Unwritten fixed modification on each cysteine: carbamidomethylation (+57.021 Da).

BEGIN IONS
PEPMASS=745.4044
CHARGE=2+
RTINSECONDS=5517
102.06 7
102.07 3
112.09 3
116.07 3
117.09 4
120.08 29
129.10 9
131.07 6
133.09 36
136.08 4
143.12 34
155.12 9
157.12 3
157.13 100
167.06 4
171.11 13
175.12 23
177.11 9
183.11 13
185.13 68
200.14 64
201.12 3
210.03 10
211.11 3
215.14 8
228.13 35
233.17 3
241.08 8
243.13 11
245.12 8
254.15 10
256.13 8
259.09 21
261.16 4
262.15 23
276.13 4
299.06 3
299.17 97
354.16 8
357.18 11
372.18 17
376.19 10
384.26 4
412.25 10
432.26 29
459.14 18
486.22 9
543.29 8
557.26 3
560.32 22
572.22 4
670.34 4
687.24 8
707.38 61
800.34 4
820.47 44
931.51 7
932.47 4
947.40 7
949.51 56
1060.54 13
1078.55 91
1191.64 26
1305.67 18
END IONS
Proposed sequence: AINIEELFQGISR
Match probability: 0.99
Calculated mass: 1488.7936 Da | Mass error: +0.4 ppm | Matched intensity: 85% | Cleavages seen: 10 of 12 | Protein: Ras-related protein Rab-31 (RAB31, Q13636) | Location: 153-165
Peak annotations: a2 at 157.13; b3 at 299.17; y9 at 1078.55; b2 at 185.13; int(IN-CO) at 200.14; y6 at 707.38; y8 at 949.51; y7 at 820.47; int(IN) at 228.13; int(GI-CO) at 143.12; y4 at 432.26; immonium F at 120.08; y10 at 1191.64; y1 at 175.12; y2 at 262.15; y5 at 560.32; int(EE) at 259.09; y11 at 1305.67; int(IEE) at 372.18; y9-H2O at 1060.54; int(GI) at 171.11; int(IS-H2O) at 183.11; int(NIE) at 357.18; int(IE) at 243.13; b4 at 412.25; int(NIEE) at 486.22; int(EE-H2O) at 241.08; y2-NH3 at 245.12; int(IEE-H2O) at 354.16; int(IE-CO) at 215.14; y5-NH3 at 543.29; immonium E at 102.06; y8-H2O at 931.51; b6 at 670.34; a4 at 384.26; int(FQ) at 276.13; int(LF) at 261.16; immonium R-NH3 at 112.09; int(LF-CO) at 233.17; int(IS) at 201.12

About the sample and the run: Sample: Homo sapiens. Sample details: material: primary macrophages; treatment: influenza A virus infection (H3N2 Udorn); time: 6 h; extract: phosphopeptide enrichment (iron affinity); method: Q Exactive positive DDA top10 HCD, 110 min gradient. Tandem mass spectra were obtained by HCD.